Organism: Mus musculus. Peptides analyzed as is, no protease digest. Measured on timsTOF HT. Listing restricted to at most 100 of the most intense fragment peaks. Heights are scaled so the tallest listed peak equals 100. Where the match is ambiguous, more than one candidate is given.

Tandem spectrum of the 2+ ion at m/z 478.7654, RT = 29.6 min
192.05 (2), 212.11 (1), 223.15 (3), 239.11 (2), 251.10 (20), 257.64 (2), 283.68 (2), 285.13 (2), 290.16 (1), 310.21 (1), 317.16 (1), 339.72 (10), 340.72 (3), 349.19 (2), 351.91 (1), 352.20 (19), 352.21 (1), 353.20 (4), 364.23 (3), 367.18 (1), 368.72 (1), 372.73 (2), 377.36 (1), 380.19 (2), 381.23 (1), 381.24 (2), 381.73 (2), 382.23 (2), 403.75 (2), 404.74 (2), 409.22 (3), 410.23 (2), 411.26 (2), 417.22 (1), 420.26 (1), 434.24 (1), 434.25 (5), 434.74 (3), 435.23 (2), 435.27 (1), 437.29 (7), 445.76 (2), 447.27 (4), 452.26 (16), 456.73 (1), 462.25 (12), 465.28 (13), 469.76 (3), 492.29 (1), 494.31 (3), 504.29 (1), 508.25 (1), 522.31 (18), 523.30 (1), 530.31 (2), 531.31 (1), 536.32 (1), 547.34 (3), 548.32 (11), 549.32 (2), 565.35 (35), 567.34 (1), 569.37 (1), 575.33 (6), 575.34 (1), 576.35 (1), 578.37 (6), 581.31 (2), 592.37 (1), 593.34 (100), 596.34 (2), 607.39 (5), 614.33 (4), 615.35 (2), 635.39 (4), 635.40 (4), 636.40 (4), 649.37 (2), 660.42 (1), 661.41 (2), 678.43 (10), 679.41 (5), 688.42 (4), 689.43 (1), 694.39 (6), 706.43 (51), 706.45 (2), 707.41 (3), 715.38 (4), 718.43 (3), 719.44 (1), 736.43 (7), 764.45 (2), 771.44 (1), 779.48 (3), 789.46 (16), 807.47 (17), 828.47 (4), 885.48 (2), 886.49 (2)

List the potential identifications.
AGLTHLITM
Confidence: very likely
Other candidates: AGLTHIITM, long shot

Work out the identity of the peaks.
int(TH): 239.11
y2: 251.10
y6-H2O^2: 349.19
int(LTH): 352.20
int(HLI): 364.23
int(GLTH): 409.22
y8-H2O^2: 434.24
b5-H2O: 462.25
int(LTHL): 465.28
p-H2O^2: 469.76
a6: 565.35
b6-H2O: 575.33
b6: 593.34
y5: 614.33
a7: 678.43
b7-H2O: 688.42
b7: 706.43
y6: 715.38
a8: 779.48
b8-H2O: 789.46
b8: 807.47
y7: 828.47
y8: 885.48

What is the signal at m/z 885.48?
What appears at m/z 885.48 is y8, namely the last 8 residues (GLTHLITM), charge 1+.